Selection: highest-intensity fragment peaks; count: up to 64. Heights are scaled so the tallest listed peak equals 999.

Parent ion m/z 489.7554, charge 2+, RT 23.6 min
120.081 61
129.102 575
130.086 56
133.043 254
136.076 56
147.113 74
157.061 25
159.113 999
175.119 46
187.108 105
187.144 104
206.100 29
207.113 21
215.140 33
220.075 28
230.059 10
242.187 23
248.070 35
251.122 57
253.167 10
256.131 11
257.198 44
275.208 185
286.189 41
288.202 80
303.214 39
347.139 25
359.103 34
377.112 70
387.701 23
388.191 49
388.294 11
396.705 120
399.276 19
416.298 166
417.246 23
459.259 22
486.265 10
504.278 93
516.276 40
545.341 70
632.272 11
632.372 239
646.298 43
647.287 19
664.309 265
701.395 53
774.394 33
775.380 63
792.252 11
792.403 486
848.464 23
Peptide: SVC(+57.02)SEIRK
Confidence: 99%
PTMs: carbamidomethylation on C3 | Monoisotopic mass: 977.4964 Da | Precursor error: -0.2 ppm | Explained intensity: 72% | Cleavages seen: 6 of 7 | Protein's organism: Treponema denticola | Precursor neutral mass: 977.496 Da
Labelled peaks: 129.102 (y1-H2O) | 130.086 (y1-NH3) | 133.043 (imm. C(cam)) | 147.113 (y1) | 159.113 (a2) | 187.108 (b2) | 220.075 (int(C(+57.02)S-CO)) | 230.059 (int(C(+57.02)S-H2O)) | 248.070 (int(C(+57.02)S)) | 286.189 (y2-NH3) | 303.214 (y2) | 347.139 (b3) | 359.103 (int(C(+57.02)SE-H2O)) | 377.112 (int(C(+57.02)SE)) | 387.701 (y6-H2O^2) | 388.191 (y6-NH3^2) | 396.705 (y6^2) | 399.276 (y3-NH3) | 416.298 (y3) | 486.265 (int(SEIR)) | 545.341 (y4) | 632.372 (y5) | 774.394 (y6-H2O) | 775.380 (y6-NH3) | 792.403 (y6)

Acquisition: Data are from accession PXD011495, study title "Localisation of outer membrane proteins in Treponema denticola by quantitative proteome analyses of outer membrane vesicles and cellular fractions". Species: Treponema denticola ATCC 35405. Conditions of this sample: strain: ATCC 35405. Cleavage enzyme: trypsin. The spectra come from Q Exactive, and fragmentation was by HCD.